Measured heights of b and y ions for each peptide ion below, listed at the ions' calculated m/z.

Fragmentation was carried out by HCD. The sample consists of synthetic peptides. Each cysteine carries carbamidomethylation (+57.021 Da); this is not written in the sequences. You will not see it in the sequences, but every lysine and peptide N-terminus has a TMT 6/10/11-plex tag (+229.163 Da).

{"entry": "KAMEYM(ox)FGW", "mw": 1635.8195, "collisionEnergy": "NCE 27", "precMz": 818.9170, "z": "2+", "masses": [614.827, 716.872, 688.361, 541.309, 459.778, 205.097, 262.119, 409.187, 918.548, 1081.612, 1228.647, 587.428, 789.506, 556.222, 658.465, 719.286, 1375.715], "heights": [100, 90, 74, 25, 22, 16, 13, 13, 13, 10, 9, 8, 6, 4, 4, 3, 2], "label": ["b(6)++", "b(8)++", "b(7)++", "b(5)++", "b(4)++", "y(1)+", "y(2)+", "y(3)+", "b(4)+", "b(5)+", "b(6)+", "b(1)+", "b(3)+", "y(4)+", "b(2)+", "y(5)+", "b(7)+"]}

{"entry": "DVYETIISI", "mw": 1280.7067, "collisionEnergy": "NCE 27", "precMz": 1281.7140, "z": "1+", "masses": [1063.587, 950.503, 837.419, 736.371, 1150.619, 607.329, 444.266, 345.197], "heights": [100, 98, 54, 36, 33, 16, 14, 7], "label": ["b(7)+", "b(6)+", "b(5)+", "b(4)+", "b(8)+", "b(3)+", "b(2)+", "b(1)+"]}

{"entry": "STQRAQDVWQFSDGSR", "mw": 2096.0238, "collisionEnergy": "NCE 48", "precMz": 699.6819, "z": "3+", "masses": [319.172, 508.770, 175.119, 418.250, 317.202, 351.708, 546.308, 558.304, 1016.532, 668.300, 451.256, 982.438, 434.199, 651.344, 715.373, 796.358, 1081.506, 262.151, 387.227, 901.505, 1115.601, 773.447], "heights": [100, 73, 57, 18, 14, 11, 11, 10, 9, 7, 6, 6, 5, 4, 4, 4, 4, 3, 2, 2, 2, 1], "label": ["y(3)+", "b(7)++", "y(1)+", "b(2)+", "b(1)+", "b(4)++", "b(3)+", "b(8)++", "b(7)+", "y(6)+", "b(6)++", "y(8)+", "y(4)+", "b(9)++", "b(10)++", "y(7)+", "y(9)+", "y(2)+", "b(5)++", "b(6)+", "b(8)+", "b(5)+"]}

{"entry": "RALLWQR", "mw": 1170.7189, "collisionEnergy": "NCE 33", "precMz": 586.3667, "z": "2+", "masses": [175.119, 786.462, 997.614, 499.311, 386.271, 869.556, 683.477, 303.178, 715.425, 489.257, 435.282, 602.341, 457.308, 570.393, 342.242], "heights": [100, 40, 37, 36, 30, 12, 9, 7, 7, 6, 5, 5, 4, 4, 2], "label": ["y(1)+", "y(6)+", "b(6)+", "b(6)++", "b(1)+", "b(5)+", "b(4)+", "y(2)+", "y(5)+", "y(3)+", "b(5)++", "y(4)+", "b(2)+", "b(3)+", "b(4)++"]}

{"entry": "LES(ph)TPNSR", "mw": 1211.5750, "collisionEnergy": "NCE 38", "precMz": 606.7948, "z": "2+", "masses": [175.119, 343.254, 472.297, 473.247, 574.294, 262.151], "heights": [100, 42, 42, 32, 19, 14], "label": ["y(1)+", "b(1)+", "b(2)+", "y(4)+", "y(5)+", "y(2)+"]}

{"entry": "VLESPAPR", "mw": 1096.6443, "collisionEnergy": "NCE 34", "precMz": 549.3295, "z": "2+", "masses": [527.294, 571.365, 329.239, 826.487, 658.397, 769.420, 175.119, 442.323, 272.172, 440.262, 656.336, 343.209], "heights": [100, 83, 67, 57, 44, 44, 31, 26, 21, 20, 17, 2], "label": ["y(5)+", "b(3)+", "b(1)+", "b(6)+", "b(4)+", "y(7)+", "y(1)+", "b(2)+", "y(2)+", "y(4)+", "y(6)+", "y(3)+"]}

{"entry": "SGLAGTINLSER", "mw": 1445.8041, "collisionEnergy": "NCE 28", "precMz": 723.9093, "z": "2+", "masses": [175.119, 487.308, 317.202, 558.345, 716.414, 960.511, 889.474, 1272.700, 374.224, 943.541, 829.498, 1130.616, 1056.625, 615.366, 391.194, 731.405, 504.278, 1073.595, 1143.657, 304.162], "heights": [100, 49, 42, 39, 34, 27, 26, 23, 22, 21, 20, 19, 16, 13, 9, 9, 7, 7, 7, 5], "label": ["y(1)+", "b(3)+", "b(1)+", "b(4)+", "b(6)+", "y(9)+", "y(8)+", "b(11)+", "b(2)+", "b(8)+", "b(7)+", "y(11)+", "b(9)+", "b(5)+", "y(3)+", "y(6)+", "y(4)+", "y(10)+", "b(10)+", "y(2)+"]}